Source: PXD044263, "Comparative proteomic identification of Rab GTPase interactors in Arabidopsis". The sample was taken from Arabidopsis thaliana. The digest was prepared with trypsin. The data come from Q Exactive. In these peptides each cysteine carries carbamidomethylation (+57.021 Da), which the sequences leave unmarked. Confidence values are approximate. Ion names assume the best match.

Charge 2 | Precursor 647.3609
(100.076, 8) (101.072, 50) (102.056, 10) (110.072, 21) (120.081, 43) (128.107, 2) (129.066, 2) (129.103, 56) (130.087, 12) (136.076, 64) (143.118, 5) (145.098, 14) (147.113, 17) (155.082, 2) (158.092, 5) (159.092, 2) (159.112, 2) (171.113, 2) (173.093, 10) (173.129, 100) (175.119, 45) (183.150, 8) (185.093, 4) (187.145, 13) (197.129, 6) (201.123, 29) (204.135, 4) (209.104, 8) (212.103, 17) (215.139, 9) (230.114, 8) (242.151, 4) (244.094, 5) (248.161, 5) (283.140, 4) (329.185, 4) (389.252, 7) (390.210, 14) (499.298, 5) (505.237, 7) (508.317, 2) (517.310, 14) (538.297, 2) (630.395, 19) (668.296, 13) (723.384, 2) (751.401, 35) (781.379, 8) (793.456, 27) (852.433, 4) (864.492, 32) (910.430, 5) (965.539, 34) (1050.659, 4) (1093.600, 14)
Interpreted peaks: immonium Q (101.07) | immonium Y (136.08) | int TA-CO (145.10) | int TA-H2O (155.08) | y1-NH3+ (158.09) | int TA (173.09) | a2+ (173.13) | y1+ (175.12) | int TI-CO (187.15) | int TI-H2O (197.13) | b2+ (201.12) | int QT-H2O (212.10) | int TI (215.14) | int QT (230.11) | int IQ (242.15) | b3+ (329.19) | y3+ (389.25) | y4-H2O+ (499.30) | y4+ (517.31) | y9-H2O++ (538.30) | y5+ (630.40) | y6+ (793.46) | y7+ (864.49) | y8+ (965.54) | y9+ (1093.60)
Assignment: SIQTAYIQTIR, probability 0.99
Elemental formula: C57H96N16O18 | Bond coverage: 8 of 10 | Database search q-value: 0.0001 | Precursor neutral mass: 1292.707 Da | Stretches of unproven order: S1-I2, T9-I10
Apparently also in the isolation window: AHKYEVTVVEIYDQSR/3 at m/z 646.33, with b2+ (209.10) | y3+ (390.21) | y4+ (505.24) | y5+ (668.30) | y6+ (781.38) | y7+ (910.43)